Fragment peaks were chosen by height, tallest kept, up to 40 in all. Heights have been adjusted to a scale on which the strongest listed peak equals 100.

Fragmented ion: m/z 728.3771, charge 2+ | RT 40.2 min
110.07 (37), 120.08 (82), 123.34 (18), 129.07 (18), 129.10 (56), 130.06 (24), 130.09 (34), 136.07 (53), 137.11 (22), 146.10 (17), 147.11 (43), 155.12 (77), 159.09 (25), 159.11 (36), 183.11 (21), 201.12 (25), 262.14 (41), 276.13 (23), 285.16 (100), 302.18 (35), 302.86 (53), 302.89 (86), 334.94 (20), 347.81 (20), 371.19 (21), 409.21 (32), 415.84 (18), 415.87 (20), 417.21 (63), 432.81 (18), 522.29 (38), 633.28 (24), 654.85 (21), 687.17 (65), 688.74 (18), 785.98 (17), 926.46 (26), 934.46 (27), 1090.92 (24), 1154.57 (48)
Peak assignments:
| m/z | ion |
|---|---|
| 120.08 | immonium F |
| 129.10 | y_1-H2O |
| 130.09 | y_1-NH3 |
| 146.10 | a_1 |
| 147.11 | y_1 |
| 262.14 | y_2 |
| 276.13 | FQ internal |
| 285.16 | b_2-NH3 |
| 302.18 | b_2 |
| 371.19 | QEI internal |
| 409.21 | y_3 |
| 417.21 | b_3 |
| 522.29 | y_4 |
| 926.46 | y_7 |
| 934.46 | b_7 |
| 1154.57 | y_9 |
Leading candidate: (+26)-FKDIFQEIFDK
Reliability: likely, 70%

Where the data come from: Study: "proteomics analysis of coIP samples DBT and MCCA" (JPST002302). The sample derives from Mus musculus. Conditions of this sample: treatment: anti-DBT antibody pull-down. The protease here was trypsin. Data were collected with HCD fragmentation on Q Exactive.